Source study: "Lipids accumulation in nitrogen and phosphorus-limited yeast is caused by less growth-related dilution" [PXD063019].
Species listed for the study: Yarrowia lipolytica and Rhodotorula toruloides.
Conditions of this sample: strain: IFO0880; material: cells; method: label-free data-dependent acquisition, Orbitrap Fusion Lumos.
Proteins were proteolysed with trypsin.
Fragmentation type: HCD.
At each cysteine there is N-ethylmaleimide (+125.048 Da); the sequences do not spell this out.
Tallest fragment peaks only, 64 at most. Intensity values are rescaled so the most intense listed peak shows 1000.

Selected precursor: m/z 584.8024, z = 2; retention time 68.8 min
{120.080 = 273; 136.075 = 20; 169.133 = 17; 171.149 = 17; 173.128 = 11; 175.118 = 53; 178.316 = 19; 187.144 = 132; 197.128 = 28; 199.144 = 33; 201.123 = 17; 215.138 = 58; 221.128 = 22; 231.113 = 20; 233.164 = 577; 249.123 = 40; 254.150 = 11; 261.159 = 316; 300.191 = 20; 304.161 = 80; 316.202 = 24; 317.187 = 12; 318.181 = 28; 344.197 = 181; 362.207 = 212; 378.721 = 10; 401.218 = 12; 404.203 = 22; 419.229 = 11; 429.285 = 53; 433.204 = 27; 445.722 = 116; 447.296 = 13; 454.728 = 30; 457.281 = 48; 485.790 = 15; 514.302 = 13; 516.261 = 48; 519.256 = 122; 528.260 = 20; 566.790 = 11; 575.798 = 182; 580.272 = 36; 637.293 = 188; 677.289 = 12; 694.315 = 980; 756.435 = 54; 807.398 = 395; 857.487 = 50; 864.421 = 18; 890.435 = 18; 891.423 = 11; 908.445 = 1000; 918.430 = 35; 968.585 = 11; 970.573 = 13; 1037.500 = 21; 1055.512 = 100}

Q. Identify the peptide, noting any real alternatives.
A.
- LFTLGGFEER (99%)

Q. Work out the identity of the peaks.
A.
* 175.118 = y1
* 304.161 = y2
* 433.204 = y3
* 580.272 = y4
* 637.293 = y5
* 694.315 = y6
* 807.398 = y7
* 404.203 = y7++
* 908.445 = y8
* 454.728 = y8++
* 1055.512 = y9
* 528.260 = y9++
* 261.159 = b2
* 362.207 = b3
* 677.289 = y6-NH3
* 890.435 = y8-H2O
* 891.423 = y8-NH3
* 445.722 = y8-H2O++
* 1037.500 = y9-H2O
* 519.256 = y9-H2O++
* 344.197 = b3-H2O
* 457.281 = b4-H2O
* 514.302 = b5-H2O
* 233.164 = a2
* 575.798 = precursor-H2O++
* 187.144 = TL-CO internal
* 197.128 = TL-H2O internal
* 215.138 = TL internal
* 221.128 = FT-CO internal
* 231.113 = FT-H2O internal
* 249.123 = FT internal
* 419.229 = FTLG internal
* 120.080 = imm. F

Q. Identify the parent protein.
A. Cryptochrome DASH (FGENESH: predicted gene_2.527, A0A0K3CA16, Rhodotorula toruloides), residues 377 to 386 (other genes whose proteins hold it: 3).

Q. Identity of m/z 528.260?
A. At m/z 528.260 the ion is y9++, which denotes the last 9 residues (FTLGGFEER), charge 2+.

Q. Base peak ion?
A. The peak at m/z 908.445 comes from y8, that is, the last 8 residues (TLGGFEER), charge 1+.

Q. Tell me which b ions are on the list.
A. b2 and b3.